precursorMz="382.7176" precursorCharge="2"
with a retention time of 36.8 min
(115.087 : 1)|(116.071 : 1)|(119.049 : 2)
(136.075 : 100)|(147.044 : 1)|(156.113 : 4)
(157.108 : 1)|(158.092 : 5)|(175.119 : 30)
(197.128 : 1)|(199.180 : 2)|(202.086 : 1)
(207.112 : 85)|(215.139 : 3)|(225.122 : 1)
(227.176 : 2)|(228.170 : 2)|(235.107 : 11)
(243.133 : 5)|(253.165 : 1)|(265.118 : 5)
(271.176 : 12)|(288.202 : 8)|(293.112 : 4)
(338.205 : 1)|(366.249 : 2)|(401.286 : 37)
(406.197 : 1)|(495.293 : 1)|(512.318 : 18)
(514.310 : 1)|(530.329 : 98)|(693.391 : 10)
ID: AYELLR (low, 50%); else AYEIIR (low, 50%)
The sequence fits with Ile and with Leu.
Fragment matches under the best match:
(115.087 : 1) = n/a|(116.071 : 1) = n/a|(119.049 : 2) = n/a
(136.075 : 100) = Imm-Y|(147.044 : 1) = n/a|(156.113 : 4) = n/a
(157.108 : 1) = y(1)-H2O|(158.092 : 5) = y(1)-NH3|(175.119 : 30) = y(1)
(197.128 : 1) = n/a|(199.180 : 2) = internal LL-CO|(202.086 : 1) = n/a
(207.112 : 85) = a(2)|(215.139 : 3) = internal EL-CO|(225.122 : 1) = internal EL-H2O
(227.176 : 2) = internal LL|(228.170 : 2) = n/a|(235.107 : 11) = b(2)
(243.133 : 5) = internal EL|(253.165 : 1) = n/a|(265.118 : 5) = internal YE-CO
(271.176 : 12) = y(2)-NH3|(288.202 : 8) = y(2)|(293.112 : 4) = internal YE
(338.205 : 1) = n/a|(366.249 : 2) = n/a|(401.286 : 37) = y(3)
(406.197 : 1) = internal YEL|(495.293 : 1) = n/a|(512.318 : 18) = y(4)-H2O
(514.310 : 1) = n/a|(530.329 : 98) = y(4)|(693.391 : 10) = y(5)

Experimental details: Derived from Homo sapiens. Acquired with HCD fragmentation.